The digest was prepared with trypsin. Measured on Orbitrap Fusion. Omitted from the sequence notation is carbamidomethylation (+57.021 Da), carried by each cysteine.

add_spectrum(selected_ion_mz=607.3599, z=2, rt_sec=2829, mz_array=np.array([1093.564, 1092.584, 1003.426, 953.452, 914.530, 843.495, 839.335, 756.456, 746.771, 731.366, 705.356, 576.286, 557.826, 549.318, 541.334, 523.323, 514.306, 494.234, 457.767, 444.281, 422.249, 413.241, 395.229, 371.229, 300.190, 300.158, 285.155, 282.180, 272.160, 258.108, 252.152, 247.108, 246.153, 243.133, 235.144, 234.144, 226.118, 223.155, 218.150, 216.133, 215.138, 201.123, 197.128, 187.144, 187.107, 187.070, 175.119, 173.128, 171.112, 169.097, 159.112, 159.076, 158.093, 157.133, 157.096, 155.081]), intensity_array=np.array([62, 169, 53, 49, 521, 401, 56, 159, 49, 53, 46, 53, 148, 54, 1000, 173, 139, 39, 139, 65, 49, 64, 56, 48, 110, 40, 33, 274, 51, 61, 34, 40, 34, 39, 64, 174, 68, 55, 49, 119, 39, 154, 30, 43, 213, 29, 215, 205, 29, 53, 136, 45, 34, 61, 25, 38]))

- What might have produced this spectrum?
  VSIASSKPPLSK
Probability correct: 99%

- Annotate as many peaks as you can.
  159.076 = internal AS, 159.112 = a_2, 169.097 = b_2-H2O, 173.128 = internal SI-CO, 187.107 = b_2, 201.123 = internal SI, 216.133 = y_2-H2O, 234.144 = y_2, 272.160 = internal SIA, 282.180 = b_3-H2O, 300.190 = b_3, 371.229 = b_4, 395.229 = internal PPLS, 413.241 = y_8-H2O²⁺, 422.249 = y_8²⁺, 444.281 = y_4, 457.767 = y_9²⁺, 514.306 = y_10²⁺, 523.323 = y_5-H2O, 541.334 = y_5, 557.826 = y_11²⁺, 756.456 = y_7, 843.495 = y_8, 914.530 = y_9

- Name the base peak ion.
  m/z: 541.334 | Ion: y_5 | Description: the last 5 residues (PPLSK), charge 1+

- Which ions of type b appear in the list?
  b2, b3 and b4.

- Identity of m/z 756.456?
  At m/z 756.456: y_7, corresponding to the last 7 residues (SKPPLSK), charge 1+.

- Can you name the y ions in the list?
  y2, y4, y5, y7, y8, y9, y10 and y11.